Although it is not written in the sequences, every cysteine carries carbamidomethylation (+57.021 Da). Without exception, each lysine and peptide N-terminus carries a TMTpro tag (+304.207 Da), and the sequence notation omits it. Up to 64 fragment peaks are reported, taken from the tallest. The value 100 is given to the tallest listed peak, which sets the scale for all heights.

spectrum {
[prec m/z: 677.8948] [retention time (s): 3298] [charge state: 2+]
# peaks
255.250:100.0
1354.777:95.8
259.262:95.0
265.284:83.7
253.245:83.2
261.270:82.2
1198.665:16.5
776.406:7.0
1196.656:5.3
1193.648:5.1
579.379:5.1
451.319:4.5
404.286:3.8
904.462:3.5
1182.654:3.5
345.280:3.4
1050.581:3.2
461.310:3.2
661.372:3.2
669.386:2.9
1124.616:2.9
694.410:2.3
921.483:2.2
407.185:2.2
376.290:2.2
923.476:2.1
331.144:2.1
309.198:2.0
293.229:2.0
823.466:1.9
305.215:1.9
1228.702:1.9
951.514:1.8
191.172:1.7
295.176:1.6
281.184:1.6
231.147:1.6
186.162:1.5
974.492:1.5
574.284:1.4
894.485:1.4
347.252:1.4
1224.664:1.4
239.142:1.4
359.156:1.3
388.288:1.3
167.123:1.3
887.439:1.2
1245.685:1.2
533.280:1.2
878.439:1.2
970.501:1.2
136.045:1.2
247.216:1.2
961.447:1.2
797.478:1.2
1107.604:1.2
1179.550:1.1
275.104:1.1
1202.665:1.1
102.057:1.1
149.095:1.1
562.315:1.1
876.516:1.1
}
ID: VGAEDQK (prob. 90%)
Modified residues: only the fixed ones | Precursor error: +0.1 ppm | Share of listed intensity explained: 21% | Backbone bonds with an ion: 5 of 6 | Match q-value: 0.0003 | Protein: diphthine methyl ester synthase (LOC100755934, A0A9J7J6E4) | Position in protein: 260-266 | Protein's organism: Cricetulus griseus | Precursor neutral mass: 1353.775 Da | Order not shown by the fragments: A3-E4
Peak labels: 305.215 is whole tag, 376.290 is a1, 404.286 is b1, 451.319 is y1, 461.310 is b2, 579.379 is y2, 661.372 is b4, 669.386 is precursor-NH3^2+, 694.410 is y3, 776.406 is b5, 887.439 is b6-NH3, 894.485 is y5, 904.462 is b6, 951.514 is y6, 1354.777 is precursor

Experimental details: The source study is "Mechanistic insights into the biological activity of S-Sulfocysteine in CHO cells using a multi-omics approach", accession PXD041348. The sample is from Cricetulus griseus. Sample details: run type: fraction series; strain: CHO-K1 GS; material: cells; extract: tryptic peptides, high pH reversed-phase fraction; fraction: fraction 1. Digest: trypsin. Instrument used: timsTOF Pro.